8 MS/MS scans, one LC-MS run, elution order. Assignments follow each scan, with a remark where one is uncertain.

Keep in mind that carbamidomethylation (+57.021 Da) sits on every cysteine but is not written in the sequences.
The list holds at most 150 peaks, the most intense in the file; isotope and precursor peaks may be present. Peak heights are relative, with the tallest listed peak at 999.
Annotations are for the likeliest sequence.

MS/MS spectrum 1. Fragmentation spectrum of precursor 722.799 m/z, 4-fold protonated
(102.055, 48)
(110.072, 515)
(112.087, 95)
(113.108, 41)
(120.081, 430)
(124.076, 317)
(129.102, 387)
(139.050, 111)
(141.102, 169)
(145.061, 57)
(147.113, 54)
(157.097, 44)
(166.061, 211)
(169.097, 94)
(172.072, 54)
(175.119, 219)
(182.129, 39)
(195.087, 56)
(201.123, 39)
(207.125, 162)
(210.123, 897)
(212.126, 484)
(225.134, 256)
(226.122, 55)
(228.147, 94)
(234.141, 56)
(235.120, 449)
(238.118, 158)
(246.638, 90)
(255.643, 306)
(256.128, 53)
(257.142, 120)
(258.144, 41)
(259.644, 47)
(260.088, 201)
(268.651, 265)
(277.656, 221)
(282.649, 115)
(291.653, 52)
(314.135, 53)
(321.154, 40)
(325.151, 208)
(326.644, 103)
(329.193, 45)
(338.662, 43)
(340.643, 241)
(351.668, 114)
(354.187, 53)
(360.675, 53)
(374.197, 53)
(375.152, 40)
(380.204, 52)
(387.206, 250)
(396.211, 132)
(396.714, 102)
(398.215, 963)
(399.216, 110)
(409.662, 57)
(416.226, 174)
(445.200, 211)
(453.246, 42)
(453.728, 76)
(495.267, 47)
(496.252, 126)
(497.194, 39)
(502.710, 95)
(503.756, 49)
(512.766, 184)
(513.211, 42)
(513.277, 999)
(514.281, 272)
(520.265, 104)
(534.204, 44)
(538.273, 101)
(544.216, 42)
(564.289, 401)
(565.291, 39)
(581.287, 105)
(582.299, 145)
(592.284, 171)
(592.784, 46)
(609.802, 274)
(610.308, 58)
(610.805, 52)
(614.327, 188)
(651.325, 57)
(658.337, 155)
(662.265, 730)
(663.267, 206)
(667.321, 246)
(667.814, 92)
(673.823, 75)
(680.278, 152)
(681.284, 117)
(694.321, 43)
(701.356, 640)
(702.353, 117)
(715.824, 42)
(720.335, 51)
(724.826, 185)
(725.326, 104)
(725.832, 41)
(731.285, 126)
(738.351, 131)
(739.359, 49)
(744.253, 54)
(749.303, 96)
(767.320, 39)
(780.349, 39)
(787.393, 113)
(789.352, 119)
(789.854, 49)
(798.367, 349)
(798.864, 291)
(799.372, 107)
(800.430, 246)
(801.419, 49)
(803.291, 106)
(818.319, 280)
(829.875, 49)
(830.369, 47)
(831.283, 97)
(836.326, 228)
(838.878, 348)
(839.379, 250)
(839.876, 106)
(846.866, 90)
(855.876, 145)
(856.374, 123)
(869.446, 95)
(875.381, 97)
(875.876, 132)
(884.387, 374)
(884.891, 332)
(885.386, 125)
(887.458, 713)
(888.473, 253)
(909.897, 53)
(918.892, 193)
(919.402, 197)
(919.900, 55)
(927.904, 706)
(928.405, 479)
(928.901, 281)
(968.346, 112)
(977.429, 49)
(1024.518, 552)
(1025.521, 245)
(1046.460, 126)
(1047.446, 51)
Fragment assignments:
175.12 y(1)
416.23 y(4)
513.28 y(5)
257.14 y(5)²⁺
614.33 y(6)
701.36 y(7)
800.43 y(8)
887.46 y(9)
1024.52 y(10)
512.77 y(10)²⁺
581.29 y(11)²⁺
609.80 y(12)²⁺
667.32 y(13)²⁺
724.83 y(14)²⁺
798.37 y(15)²⁺
855.88 y(16)²⁺
884.39 y(17)²⁺
927.90 y(18)²⁺
977.43 y(19)²⁺
228.15 b(2)
329.19 b(3)
680.28 b(6)
340.64 b(6)²⁺
496.25 y(5)-NH3
869.45 y(9)-H2O
503.76 y(10)-H2O²⁺
715.82 y(14)-H2O²⁺
789.35 y(15)-H2O²⁺
846.87 y(16)-H2O²⁺
875.38 y(17)-H2O²⁺
875.88 y(17)-NH3²⁺
918.89 y(18)-H2O²⁺
398.22 b(4)-H3PO4
495.27 b(5)-H3PO4
582.30 b(6)-H3PO4
662.27 b(6)-H2O
291.65 b(6)-H3PO4²⁺
749.30 b(7)-H3PO4
375.15 b(7)-H3PO4²⁺
836.33 b(8)-H3PO4
145.06 internal-SG
195.09 internal-GH
238.12 internal-TPG-H2O
256.13 internal-TPG
260.09 internal-SGD
110.07 immonium H
112.09 immonium R-NH3
120.08 immonium F
399.22 b(4)-H3PO4 isotope
514.28 y(5) isotope
610.31 y(12)²⁺ isotope
610.81 y(12)²⁺ 2nd isotope
663.27 b(6)-H2O isotope
681.28 b(6) isotope
702.35 y(7) isotope
725.33 y(14)²⁺ isotope
725.83 y(14)²⁺ 2nd isotope
789.85 y(15)-H2O²⁺ isotope
798.86 y(15)²⁺ isotope
799.37 y(15)²⁺ 2nd isotope
856.37 y(16)²⁺ isotope
884.89 y(17)²⁺ isotope
885.39 y(17)²⁺ 2nd isotope
928.41 y(18)²⁺ isotope
928.90 y(18)²⁺ 2nd isotope
1025.52 y(10) isotope
Possible sequences:
  RATS[+79.9663]PSS[+79.9663]SVSGDFDDGHHSVSTPGPSR isolated at M+1 | uncertain
  RATS[+79.9663]PSSS[+79.9663]VSGDFDDGHHSVSTPGPSR isolated at M+1 | outside chance
  RAT[+79.9663]SPSS[+79.9663]SVSGDFDDGHHSVSTPGPSR isolated at M+1 | outside chance
The site of the modification is ambiguous.

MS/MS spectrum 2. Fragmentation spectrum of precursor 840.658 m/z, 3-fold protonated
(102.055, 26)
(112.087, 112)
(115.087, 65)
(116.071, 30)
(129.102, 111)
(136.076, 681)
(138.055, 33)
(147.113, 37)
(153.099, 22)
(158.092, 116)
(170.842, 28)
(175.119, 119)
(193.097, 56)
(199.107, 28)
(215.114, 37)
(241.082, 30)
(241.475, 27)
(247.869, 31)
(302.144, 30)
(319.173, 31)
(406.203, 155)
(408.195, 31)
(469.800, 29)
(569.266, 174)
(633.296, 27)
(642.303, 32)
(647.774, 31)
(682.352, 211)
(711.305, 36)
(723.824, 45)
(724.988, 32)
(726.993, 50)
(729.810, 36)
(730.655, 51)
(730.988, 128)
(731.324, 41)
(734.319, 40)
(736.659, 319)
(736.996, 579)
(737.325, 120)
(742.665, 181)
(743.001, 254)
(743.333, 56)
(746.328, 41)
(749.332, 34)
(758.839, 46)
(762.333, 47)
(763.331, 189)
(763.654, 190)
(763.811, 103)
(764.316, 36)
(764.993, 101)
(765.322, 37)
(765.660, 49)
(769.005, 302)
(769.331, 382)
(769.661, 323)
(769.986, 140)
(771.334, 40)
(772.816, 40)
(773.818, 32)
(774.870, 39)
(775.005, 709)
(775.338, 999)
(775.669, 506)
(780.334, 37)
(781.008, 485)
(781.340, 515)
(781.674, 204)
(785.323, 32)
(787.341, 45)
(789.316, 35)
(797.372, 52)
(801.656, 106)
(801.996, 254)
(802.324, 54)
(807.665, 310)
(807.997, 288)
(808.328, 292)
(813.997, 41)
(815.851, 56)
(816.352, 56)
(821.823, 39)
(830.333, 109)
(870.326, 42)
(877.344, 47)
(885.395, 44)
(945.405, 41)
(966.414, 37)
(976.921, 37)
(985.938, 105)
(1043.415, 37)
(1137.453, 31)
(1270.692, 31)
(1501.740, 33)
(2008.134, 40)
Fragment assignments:
175.12 y(1)
319.17 y(3)
406.20 y(4)
569.27 y(5)
682.35 y(6)
797.37 y(7)
647.77 y(11)²⁺
772.82 y(13)²⁺
158.09 y(1)-NH3
215.11 y(2)-NH3
302.14 y(3)-NH3
642.30 y(12)-H3PO4²⁺
723.82 y(13)-H3PO4²⁺
763.81 y(13)-H2O²⁺
877.34 b(9)-H3PO4
870.33 b(16)-H3PO4²⁺
807.67 prec-H3PO4³⁺
112.09 immonium R-NH3
136.08 immonium Y
764.32 y(13)-H2O²⁺ isotope
808.00 prec-H3PO4³⁺ isotope
808.33 prec-H3PO4³⁺ 2nd isotope
Possible sequences:
  DGYGGSRDS[+79.9663]YSSSRS[+79.9663]DLYSSGR isolated at M+1 | outside chance
  DGYGGSRDS[+79.9663]YSS[+79.9663]SRSDLYSSGR isolated at M+1 | outside chance
  DGYGGS[+79.9663]RDSYSSSRS[+79.9663]DLYSSGR isolated at M+1 | outside chance
  DGYGGSRDS[+79.9663]YSSS[+79.9663]RSDLYSSGR isolated at M+1 | outside chance
The site of the modification is ambiguous.

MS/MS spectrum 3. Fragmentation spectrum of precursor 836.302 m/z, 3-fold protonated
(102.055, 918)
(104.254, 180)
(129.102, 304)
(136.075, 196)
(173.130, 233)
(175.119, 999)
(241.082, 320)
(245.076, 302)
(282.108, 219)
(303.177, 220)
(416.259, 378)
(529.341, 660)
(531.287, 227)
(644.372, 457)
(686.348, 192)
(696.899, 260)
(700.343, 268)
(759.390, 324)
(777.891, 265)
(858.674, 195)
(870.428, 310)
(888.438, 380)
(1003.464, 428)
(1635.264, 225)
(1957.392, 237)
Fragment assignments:
175.12 y(1)
303.18 y(2)
416.26 y(3)
529.34 y(4)
644.37 y(5)
759.39 y(6)
888.44 y(7)
1003.46 y(8)
870.43 y(7)-H2O
245.08 internal-DE
102.06 immonium E
Possible sequences:
  RKTS[+79.9663]S[+79.9663]DDES[+79.9663]EEDEDDLLQR | outside chance
  RKT[+79.9663]SS[+79.9663]DDES[+79.9663]EEDEDDLLQR | outside chance
  RKT[+79.9663]S[+79.9663]SDDES[+79.9663]EEDEDDLLQR | outside chance
  RKT[+79.9663]S[+79.9663]S[+79.9663]DDESEEDEDDLLQR | outside chance
The site of the modification is ambiguous.

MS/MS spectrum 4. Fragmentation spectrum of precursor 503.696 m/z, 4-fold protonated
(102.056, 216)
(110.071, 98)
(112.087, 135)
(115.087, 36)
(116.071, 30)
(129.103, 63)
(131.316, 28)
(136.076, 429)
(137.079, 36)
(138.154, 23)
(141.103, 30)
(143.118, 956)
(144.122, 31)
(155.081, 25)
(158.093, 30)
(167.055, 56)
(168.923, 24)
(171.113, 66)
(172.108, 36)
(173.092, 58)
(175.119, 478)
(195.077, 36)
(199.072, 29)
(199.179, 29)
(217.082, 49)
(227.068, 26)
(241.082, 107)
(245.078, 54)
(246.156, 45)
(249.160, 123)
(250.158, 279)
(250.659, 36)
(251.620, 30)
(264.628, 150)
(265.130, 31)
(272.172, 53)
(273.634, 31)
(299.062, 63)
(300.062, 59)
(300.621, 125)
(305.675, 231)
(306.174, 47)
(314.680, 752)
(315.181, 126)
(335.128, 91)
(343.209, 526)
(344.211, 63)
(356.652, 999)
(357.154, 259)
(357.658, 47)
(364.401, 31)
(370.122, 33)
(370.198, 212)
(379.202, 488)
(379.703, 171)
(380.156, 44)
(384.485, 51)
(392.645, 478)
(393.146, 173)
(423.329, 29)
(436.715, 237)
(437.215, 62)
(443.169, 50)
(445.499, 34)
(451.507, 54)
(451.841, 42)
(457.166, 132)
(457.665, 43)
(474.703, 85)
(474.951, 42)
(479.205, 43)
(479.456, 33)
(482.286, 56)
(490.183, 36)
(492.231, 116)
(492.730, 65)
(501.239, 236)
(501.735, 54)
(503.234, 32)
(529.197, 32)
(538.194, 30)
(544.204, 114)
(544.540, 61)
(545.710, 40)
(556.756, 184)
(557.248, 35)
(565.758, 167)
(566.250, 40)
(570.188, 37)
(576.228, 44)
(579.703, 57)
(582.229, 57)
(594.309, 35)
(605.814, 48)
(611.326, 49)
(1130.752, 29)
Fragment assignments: nothing assigned
Possible sequences: no reliable match

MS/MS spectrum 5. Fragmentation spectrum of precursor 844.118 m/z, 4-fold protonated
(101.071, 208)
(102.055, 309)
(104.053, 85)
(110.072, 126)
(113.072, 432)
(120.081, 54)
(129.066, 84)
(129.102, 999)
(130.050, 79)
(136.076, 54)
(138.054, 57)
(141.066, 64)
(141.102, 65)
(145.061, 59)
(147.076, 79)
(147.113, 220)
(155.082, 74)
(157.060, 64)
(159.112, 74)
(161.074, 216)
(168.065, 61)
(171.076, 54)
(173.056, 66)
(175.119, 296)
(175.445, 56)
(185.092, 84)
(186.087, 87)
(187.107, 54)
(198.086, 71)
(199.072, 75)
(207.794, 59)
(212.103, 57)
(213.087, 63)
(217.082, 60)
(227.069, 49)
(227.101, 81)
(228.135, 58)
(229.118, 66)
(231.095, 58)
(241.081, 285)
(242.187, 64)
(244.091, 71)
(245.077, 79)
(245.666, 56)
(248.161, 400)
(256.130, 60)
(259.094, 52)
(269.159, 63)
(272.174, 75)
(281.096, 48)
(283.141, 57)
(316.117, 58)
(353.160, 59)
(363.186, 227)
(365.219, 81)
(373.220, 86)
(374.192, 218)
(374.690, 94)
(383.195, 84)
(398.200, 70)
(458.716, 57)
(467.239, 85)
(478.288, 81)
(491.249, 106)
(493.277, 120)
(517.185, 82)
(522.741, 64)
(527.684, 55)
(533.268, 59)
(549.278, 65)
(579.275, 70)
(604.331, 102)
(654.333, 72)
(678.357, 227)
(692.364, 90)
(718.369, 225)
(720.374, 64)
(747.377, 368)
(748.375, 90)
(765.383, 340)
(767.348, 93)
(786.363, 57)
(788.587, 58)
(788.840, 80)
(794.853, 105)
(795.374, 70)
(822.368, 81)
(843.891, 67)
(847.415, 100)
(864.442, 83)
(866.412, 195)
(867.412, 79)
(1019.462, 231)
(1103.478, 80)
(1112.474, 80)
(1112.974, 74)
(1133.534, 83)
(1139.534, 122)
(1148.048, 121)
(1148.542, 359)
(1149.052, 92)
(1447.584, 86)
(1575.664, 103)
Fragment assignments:
147.11 y(1)
248.16 y(2)
363.19 y(3)
491.25 y(4)
604.33 y(5)
718.37 y(6)
847.42 y(7)
1019.46 y(9)
866.41 b(9)
1139.53 b(12)
129.10 y(1)-H2O
1447.58 y(13)-H3PO4
1575.66 y(14)-H3PO4
161.07 a(2)
365.22 internal-PPGL
493.28 internal-PPGLQ
101.07 immonium Q
102.06 immonium E
104.05 immonium M
867.41 b(9) isotope
Possible sequences:
  GMPPGLQGQSVSSGSSEIKS[+79.9663]DDEGDENLQDTK isolated at M+1 | outside chance
  GMPPGLQGQSVS[+79.9663]SGSSEIKSDDEGDENLQDTK isolated at M+1 | outside chance
  GMPPGLQGQSVSS[+79.9663]GSSEIKSDDEGDENLQDTK isolated at M+1 | outside chance
  GMPPGLQGQSVSSGS[+79.9663]SEIKSDDEGDENLQDTK isolated at M+1 | outside chance
The site of the modification is ambiguous.

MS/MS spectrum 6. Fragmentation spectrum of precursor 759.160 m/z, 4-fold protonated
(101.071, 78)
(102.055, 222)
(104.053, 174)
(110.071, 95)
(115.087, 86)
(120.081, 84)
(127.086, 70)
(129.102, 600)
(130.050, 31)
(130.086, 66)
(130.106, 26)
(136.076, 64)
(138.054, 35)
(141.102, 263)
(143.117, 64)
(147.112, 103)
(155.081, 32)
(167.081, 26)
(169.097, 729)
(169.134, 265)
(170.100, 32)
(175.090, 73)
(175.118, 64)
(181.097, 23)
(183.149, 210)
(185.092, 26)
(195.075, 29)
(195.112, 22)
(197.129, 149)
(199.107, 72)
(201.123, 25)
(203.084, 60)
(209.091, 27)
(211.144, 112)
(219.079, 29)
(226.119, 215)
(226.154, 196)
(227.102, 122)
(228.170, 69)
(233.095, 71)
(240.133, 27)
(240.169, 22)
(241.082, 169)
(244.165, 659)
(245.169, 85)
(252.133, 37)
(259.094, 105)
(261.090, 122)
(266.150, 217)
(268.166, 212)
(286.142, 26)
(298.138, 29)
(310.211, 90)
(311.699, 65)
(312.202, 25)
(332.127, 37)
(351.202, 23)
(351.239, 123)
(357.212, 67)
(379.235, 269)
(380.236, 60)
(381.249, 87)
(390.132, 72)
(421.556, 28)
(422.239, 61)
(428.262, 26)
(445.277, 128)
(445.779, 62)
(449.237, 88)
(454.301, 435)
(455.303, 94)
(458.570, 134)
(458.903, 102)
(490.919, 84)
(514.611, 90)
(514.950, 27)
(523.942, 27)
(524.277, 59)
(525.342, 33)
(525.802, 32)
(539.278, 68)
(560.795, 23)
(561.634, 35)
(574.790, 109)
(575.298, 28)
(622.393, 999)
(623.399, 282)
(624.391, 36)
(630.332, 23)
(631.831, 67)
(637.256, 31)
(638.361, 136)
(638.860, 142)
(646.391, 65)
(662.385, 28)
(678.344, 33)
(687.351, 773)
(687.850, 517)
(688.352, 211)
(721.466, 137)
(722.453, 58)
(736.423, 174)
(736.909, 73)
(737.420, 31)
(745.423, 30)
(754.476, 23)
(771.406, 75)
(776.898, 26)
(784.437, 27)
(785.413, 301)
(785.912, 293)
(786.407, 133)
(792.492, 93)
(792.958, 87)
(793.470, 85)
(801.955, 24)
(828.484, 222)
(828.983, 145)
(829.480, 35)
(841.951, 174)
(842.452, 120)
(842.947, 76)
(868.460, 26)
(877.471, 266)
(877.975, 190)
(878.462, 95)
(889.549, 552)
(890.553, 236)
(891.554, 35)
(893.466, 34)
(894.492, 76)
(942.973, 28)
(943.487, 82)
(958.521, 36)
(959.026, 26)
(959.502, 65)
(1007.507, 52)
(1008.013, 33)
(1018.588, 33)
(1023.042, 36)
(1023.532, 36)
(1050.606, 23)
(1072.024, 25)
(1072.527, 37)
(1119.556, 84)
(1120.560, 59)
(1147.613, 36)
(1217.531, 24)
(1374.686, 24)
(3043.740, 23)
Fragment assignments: nothing assigned
Possible sequences: no reliable match

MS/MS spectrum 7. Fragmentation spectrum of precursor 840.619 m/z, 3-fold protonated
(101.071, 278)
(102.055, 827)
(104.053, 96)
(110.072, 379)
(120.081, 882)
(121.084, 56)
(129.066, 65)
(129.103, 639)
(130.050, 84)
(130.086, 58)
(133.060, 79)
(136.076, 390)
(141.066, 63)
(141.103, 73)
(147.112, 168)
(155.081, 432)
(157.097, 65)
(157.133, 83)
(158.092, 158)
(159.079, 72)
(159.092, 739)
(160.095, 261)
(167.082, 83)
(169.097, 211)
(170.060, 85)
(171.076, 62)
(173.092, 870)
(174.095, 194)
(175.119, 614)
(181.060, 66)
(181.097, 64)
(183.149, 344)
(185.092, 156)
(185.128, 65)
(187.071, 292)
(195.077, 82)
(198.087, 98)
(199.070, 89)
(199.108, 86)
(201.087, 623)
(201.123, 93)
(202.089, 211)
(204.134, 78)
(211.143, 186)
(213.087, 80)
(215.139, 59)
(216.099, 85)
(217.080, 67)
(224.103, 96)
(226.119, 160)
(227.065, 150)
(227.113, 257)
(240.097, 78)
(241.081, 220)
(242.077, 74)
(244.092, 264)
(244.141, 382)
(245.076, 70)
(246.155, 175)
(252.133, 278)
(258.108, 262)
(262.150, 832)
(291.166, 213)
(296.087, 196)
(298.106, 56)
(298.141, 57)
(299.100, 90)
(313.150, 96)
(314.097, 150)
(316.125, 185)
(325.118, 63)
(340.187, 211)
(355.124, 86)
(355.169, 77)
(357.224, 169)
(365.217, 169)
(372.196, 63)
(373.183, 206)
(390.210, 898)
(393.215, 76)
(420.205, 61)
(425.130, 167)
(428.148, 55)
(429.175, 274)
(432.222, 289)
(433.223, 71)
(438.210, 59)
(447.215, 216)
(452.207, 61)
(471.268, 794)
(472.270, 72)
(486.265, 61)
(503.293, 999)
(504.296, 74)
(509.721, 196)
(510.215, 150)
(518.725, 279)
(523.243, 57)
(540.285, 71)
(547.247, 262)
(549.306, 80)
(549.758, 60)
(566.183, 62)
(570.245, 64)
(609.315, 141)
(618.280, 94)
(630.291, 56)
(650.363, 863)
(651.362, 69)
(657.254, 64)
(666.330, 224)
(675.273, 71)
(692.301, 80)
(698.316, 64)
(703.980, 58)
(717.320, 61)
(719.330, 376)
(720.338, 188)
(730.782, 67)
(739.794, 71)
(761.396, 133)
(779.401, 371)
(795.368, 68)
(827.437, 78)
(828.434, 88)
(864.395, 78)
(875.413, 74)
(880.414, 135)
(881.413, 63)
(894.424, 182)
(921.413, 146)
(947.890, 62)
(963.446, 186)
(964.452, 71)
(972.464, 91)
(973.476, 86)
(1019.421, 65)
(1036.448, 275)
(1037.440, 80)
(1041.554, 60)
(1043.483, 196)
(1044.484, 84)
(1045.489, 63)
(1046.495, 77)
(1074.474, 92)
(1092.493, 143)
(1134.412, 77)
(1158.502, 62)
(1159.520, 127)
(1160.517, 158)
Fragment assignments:
175.12 y(1)
262.15 y(2)
390.21 y(3)
503.29 y(4)
650.36 y(5)
779.40 y(6)
894.42 y(7)
244.14 b(2)
357.22 b(3)
471.27 b(4)
158.09 y(1)-NH3
372.20 y(3)-H2O
373.18 y(3)-NH3
486.27 y(4)-NH3
761.40 y(6)-H2O
963.45 y(8)-H3PO4
1092.49 y(9)-H3PO4
227.11 b(2)-NH3
540.29 b(5)-H3PO4
101.07 immonium Q
102.06 immonium E
120.08 immonium F
121.08 immonium F isotope
472.27 b(4) isotope
504.30 y(4) isotope
651.36 y(5) isotope
964.45 y(8)-H3PO4 isotope
Possible sequences:
  SRINS[+79.9663]S[+79.9663]GES[+79.9663]GDES[+79.9663]DEFLQSR | probable

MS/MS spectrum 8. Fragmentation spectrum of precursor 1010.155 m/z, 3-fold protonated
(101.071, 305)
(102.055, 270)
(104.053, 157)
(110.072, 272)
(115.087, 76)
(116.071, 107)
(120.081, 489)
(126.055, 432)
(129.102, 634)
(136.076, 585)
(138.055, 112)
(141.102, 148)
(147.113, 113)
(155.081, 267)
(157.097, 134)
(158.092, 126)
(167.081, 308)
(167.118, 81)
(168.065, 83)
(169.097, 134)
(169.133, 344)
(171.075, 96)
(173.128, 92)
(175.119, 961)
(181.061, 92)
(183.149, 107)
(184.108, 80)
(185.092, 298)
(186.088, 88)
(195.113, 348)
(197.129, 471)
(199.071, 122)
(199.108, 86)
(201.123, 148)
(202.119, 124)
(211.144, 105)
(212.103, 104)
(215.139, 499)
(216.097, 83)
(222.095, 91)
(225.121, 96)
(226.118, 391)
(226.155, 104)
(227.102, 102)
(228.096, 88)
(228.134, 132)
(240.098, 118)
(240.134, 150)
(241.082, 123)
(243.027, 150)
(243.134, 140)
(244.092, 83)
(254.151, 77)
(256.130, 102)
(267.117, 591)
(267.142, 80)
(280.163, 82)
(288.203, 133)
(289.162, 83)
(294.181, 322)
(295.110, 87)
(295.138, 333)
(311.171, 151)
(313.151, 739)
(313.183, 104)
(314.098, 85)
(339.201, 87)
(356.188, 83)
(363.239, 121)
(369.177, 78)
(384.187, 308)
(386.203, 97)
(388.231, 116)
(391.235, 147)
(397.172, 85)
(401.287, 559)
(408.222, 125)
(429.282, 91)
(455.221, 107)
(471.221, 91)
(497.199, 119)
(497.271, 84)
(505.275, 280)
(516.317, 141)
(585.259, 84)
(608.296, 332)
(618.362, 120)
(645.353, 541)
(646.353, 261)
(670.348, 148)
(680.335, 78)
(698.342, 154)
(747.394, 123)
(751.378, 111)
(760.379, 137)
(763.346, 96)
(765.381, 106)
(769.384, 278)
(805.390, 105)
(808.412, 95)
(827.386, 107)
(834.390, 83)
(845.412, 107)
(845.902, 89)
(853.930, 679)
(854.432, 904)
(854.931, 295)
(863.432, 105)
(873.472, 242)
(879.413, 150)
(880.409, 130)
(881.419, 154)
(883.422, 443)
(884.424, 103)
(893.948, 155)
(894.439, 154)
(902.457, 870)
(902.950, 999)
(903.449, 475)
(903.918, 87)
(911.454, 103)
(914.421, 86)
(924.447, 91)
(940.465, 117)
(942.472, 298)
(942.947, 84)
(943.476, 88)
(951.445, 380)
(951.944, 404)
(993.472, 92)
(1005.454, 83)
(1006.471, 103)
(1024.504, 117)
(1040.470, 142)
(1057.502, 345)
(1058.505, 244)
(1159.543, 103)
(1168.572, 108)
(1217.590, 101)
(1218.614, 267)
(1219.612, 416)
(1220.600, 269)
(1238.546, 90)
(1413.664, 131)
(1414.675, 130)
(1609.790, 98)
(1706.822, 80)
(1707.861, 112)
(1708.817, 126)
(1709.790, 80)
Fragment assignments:
175.12 y(1)
288.20 y(2)
401.29 y(3)
516.32 y(4)
645.35 y(5)
760.38 y(6)
873.47 y(7)
1040.47 y(8)
951.45 y(16)²⁺
243.13 b(2)
827.39 b(9)
940.47 b(10)
158.09 y(1)-NH3
942.47 y(8)-H3PO4
1057.50 y(9)-H3PO4
1413.66 y(12)-H3PO4
1609.79 y(14)-H3PO4
853.93 y(15)-H3PO4²⁺
902.46 y(16)-H3PO4²⁺
942.95 y(16)-NH3²⁺
225.12 b(2)-H2O
608.30 b(6)-H2O
102.06 a(1)
215.14 a(2)
216.10 internal-ASG
228.13 internal-GGL
294.18 internal-PPV
295.14 internal-PSQ-H2O
311.17 internal-PVN
313.15 internal-PSQ
384.19 internal-PSQA
391.24 internal-PPPV
408.22 internal-PPVN
471.22 internal-PSQAS
505.28 internal-PPPVN
618.36 internal-PPPVNL
101.07 immonium Q
646.35 y(5) isotope
854.43 y(15)-H3PO4²⁺ isotope
854.93 y(15)-H3PO4²⁺ 2nd isotope
943.48 y(8)-H3PO4 isotope
951.94 y(16)²⁺ isotope
1058.51 y(9)-H3PO4 isotope
1414.68 y(12)-H3PO4 isotope
Possible sequences:
  ELPSQASGGLANPPPVNLEDS[+79.9663]LDEDLIR isolated at M+2 | probable

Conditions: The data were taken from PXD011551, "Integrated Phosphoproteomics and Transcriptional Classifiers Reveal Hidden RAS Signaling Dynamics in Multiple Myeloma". In terms of species, the sample is from Homo sapiens. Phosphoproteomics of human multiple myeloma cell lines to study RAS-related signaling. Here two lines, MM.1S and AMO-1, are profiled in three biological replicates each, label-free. Sample conditions: health: multiple myeloma; strain: MM.1S; extract: phosphopeptide enrichment (Fe3+-IMAC). Protease used: trypsin. Fragment spectra were generated by HCD and measured on Q Exactive Plus.